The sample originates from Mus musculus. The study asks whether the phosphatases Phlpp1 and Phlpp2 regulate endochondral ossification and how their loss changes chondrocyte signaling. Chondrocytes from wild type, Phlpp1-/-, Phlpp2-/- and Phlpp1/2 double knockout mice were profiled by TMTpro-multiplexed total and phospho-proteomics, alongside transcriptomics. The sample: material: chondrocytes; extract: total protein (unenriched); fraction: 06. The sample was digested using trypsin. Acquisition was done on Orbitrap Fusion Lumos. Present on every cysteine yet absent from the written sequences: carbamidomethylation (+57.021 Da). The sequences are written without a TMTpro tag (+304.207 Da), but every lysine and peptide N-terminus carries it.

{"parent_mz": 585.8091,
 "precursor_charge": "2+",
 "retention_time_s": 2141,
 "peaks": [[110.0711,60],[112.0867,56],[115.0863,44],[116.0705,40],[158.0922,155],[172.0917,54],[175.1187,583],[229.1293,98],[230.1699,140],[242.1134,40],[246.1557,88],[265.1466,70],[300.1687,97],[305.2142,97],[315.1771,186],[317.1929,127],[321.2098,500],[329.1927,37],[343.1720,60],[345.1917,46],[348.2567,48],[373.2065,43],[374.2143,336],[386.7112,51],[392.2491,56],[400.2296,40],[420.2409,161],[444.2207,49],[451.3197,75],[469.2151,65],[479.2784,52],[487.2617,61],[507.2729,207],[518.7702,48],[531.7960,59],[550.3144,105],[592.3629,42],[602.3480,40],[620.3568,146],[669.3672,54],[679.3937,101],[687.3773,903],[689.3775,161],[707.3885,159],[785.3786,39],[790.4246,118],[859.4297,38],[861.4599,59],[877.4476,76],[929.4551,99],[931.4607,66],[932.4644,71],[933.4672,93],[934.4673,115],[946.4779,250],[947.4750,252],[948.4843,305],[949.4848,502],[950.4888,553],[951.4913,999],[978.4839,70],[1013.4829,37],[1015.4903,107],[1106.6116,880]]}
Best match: DSLSM[+15.9949]AAR (almost certain)
Modifications: oxidation on M5
Chemical formula: C41[13C]7H84N12[15N]2O17S
Theoretical neutral mass: 1169.6035 Da
Bonds covered: 7 of 7
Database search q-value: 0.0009
Protein's organism: Mus musculus
Precursor neutral mass: 1169.604 Da
Ions assigned: 687.3773 -> y7-CH4SO+; 175.1187 -> y1+; 507.2729 -> b2+; 689.3775 -> b4-H2O+; 420.2409 -> b1+; 707.3885 -> b4+; 158.0922 -> y1-NH3+; 620.3568 -> b3+; 317.1929 -> y3+; 790.4246 -> b5-CH4SO+; 679.3937 -> a4+; 229.1293 -> y2-NH3+; 305.2142 -> whole tag; 300.1687 -> y3-NH3+; 246.1557 -> y2+; 978.4839 -> b7-H2O+; 487.2617 -> y5-CH4SO+; 861.4599 -> b6-CH4SO+; 392.2491 -> a1+; 112.0867 -> R-NH3 immonium; 479.2784 -> a2+; 592.3629 -> a3+; 602.3480 -> b3-H2O+; 400.2296 -> y4-CH4SO+